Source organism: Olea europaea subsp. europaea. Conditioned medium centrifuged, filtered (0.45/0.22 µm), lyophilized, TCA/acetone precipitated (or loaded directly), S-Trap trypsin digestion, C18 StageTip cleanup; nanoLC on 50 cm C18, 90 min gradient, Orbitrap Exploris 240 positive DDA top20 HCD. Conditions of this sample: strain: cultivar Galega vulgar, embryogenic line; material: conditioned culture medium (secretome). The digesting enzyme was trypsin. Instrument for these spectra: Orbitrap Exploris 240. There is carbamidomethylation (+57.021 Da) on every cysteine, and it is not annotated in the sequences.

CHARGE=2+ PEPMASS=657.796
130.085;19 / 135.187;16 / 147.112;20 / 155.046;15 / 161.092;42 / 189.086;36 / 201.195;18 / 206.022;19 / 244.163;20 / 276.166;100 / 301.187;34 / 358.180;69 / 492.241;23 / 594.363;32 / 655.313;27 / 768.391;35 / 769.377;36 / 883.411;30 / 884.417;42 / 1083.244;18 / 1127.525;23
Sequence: TSDQDLYTDTR - very high
Molecular formula: C53H83N15O24 | Bond coverage: 6 of 10 | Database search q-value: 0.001 | Source protein: Peroxidase (OLEA9_A080479, A0A8S0PG50) | Protein positions: 294-304 | Precursor neutral mass: 1313.577 Da | Residues whose order the peaks leave open: T1-S2, D3-Q4, T8-D9, T10-R11
Fragment assignments:
130.085;19 unknown / 135.187;16 unknown / 147.112;20 unknown / 155.046;15 unknown / 161.092;42 a2 / 189.086;36 b2 / 201.195;18 unknown / 206.022;19 unknown / 244.163;20 unknown / 276.166;100 y2 / 301.187;34 unknown / 358.180;69 unknown / 492.241;23 y4 / 594.363;32 unknown / 655.313;27 y5 / 768.391;35 y6 / 769.377;36 unknown / 883.411;30 y7 / 884.417;42 unknown / 1083.244;18 unknown / 1127.525;23 unknown